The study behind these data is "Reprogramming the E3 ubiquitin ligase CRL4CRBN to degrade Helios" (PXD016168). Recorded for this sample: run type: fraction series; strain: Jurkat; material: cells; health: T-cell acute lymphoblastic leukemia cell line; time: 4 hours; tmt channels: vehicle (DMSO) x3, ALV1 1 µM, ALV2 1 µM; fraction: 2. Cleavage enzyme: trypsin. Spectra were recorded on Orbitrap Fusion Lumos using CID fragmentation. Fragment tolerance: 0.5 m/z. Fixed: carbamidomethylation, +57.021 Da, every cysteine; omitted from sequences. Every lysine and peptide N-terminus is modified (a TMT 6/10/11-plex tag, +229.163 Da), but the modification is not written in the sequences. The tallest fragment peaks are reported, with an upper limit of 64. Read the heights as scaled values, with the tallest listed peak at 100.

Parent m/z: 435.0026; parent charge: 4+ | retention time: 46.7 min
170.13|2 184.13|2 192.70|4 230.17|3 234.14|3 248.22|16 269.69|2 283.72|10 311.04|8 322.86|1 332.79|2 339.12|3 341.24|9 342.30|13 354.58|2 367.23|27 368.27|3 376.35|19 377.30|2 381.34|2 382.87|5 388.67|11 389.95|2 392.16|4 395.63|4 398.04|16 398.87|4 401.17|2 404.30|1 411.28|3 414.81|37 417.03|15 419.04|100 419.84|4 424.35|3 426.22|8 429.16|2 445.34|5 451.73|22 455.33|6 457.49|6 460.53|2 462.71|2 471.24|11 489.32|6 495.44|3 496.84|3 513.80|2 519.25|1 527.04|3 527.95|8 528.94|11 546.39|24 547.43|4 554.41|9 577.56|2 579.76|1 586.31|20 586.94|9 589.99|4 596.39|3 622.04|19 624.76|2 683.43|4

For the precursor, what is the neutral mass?
The calculation (m/z − 1.00728) × 4 returns 1735.981 Da.

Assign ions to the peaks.
  376.35 y1
  489.32 y2
  546.39 y3
  683.43 y4
  342.30 y4^2+
  455.33 y6^2+
  528.94 y7^2+
  586.31 y8^2+
  622.04 y9^2+
  367.23 b1
  495.44 b2
  248.22 b2^2+
  283.72 b3^2+
  341.24 b4^2+
  414.81 b5^2+
  527.95 b7^2+
  596.39 b8^2+
  398.04 b8^3+
  417.03 b9^3+
  471.24 b6^2+ or y2-18
  368.27 b1 isotope
  377.30 y1 isotope
  547.43 y3 isotope

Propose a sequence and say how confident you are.
HQADM[+15.9949]LLHGIK
Match confidence: 99%

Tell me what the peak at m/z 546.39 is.
The identity of the m/z 546.39 peak is y3: the last 3 residues (GIK), charge 1+.

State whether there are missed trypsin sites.
None present.

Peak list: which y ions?
y1, y2, y3, y4, y6, y7, y8 and y9.